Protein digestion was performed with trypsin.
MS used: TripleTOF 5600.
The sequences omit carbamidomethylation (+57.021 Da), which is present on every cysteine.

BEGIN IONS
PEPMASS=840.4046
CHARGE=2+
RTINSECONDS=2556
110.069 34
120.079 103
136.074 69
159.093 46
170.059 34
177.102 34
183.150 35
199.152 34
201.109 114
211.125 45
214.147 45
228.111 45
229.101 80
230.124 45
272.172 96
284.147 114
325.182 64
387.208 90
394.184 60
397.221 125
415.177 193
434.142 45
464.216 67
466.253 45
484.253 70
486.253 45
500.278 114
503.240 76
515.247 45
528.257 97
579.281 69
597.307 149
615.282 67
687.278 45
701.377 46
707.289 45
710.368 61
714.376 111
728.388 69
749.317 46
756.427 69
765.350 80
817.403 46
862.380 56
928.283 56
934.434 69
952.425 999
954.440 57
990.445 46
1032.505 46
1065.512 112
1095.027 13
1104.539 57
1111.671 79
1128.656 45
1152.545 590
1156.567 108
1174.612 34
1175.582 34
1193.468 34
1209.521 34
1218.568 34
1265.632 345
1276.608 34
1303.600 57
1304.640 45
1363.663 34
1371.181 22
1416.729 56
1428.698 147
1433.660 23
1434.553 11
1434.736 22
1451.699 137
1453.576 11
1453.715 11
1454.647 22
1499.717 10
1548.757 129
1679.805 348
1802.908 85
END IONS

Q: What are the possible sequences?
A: MPWLSIPFEDSETK
Confidence: confident

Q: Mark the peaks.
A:
mz,ion
952.425,y(8)
1065.512,y(9) +I
1152.545,y(10) +S
1265.632,y(11) +L
1451.699,y(12) +W
1548.757,y(13) +P
229.101,b(2) +MP
415.177,b(3) +W
528.257,b(4) +L
728.388,b(6) +SI
1303.600,b(11)
710.368,b(6)-H2O
201.109,a(2)
1679.805,parent
397.221,int PWL
484.253,int PWLS
120.079,F immonium
159.093,W immonium

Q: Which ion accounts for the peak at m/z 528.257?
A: Ion b(4) is the peak at m/z 528.257: the first 4 residues (MPWL), charge 1+.

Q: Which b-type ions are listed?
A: b2, b3, b4, b6 and b11.